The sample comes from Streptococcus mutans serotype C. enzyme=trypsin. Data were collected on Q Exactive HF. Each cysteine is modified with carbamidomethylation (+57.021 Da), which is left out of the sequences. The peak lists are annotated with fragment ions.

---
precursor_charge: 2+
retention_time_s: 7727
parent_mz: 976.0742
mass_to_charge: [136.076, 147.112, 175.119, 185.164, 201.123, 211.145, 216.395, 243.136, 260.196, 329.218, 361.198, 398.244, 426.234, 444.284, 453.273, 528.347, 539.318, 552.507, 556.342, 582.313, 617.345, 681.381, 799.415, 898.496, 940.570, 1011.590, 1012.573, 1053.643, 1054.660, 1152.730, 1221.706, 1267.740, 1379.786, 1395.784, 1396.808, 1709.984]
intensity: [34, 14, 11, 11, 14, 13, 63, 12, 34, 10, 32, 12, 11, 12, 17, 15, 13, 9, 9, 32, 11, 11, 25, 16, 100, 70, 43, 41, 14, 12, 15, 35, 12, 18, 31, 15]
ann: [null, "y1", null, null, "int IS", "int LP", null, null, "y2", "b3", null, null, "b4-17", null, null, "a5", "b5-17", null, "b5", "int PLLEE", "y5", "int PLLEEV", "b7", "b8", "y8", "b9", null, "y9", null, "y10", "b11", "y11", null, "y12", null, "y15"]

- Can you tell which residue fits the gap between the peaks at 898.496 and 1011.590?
  The distance between the peaks is 113.094, which fits the residue mass of leucine or isoleucine (L/I), 113.084.

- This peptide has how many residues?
  17 residues in total.

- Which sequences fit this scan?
  KISNIQDVLPLLEEVLK [almost certain, 99%]

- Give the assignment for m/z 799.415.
  Assignment for m/z 799.415: b7, i.e. the first 7 residues (KISNIQD), charge 1+.